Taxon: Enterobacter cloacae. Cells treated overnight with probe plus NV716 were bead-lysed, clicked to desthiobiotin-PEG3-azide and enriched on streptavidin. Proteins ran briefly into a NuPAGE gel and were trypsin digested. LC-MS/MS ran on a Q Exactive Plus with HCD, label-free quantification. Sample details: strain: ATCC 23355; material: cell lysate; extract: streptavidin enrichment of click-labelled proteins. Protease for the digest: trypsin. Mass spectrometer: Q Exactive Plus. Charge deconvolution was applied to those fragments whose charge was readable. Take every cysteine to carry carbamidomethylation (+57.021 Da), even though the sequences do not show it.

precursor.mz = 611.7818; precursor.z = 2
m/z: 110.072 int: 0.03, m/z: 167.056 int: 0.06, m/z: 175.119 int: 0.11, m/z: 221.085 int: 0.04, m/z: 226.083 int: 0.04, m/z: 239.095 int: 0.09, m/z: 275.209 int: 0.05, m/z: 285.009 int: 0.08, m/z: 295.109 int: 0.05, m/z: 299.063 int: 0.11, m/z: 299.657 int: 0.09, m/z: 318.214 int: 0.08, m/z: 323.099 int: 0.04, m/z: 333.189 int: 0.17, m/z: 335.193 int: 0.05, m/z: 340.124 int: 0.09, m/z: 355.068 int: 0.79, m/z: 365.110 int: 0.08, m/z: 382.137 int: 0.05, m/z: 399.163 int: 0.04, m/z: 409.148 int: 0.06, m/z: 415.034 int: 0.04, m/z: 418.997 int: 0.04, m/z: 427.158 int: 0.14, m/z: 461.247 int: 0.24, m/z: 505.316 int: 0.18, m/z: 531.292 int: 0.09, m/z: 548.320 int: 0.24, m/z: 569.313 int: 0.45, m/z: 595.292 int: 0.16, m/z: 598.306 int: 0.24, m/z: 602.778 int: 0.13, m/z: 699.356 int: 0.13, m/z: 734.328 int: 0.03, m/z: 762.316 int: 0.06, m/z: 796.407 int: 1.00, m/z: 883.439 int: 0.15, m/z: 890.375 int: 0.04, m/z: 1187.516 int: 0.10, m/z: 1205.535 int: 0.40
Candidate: [Gln->pyro-Glu]-QNNSPTHQSAR
How sure: 0.99
Modified residues: cyclisation to pyroglutamate on the N-terminus | Elemental formula: C48H75N19O19 | Precursor error: +0.3 ppm | Explained intensity: 46% | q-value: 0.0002 | Order not fixed by the main ion series: Q1-N2, S9-A10
Peaks accounted for: 110.072 -> immonium H; 175.119 -> y1; 226.083 -> b2; 299.657 -> y5 2+; 323.099 -> b3-NH3; 333.189 -> y3; 340.124 -> b3; 399.163 -> a4; 409.148 -> b4-H2O; 427.158 -> b4; 461.247 -> y4; 598.306 -> y5; 602.778 -> p-H2O 2+; 699.356 -> y6; 762.316 -> b7; 796.407 -> y7; 883.439 -> y8; 890.375 -> b8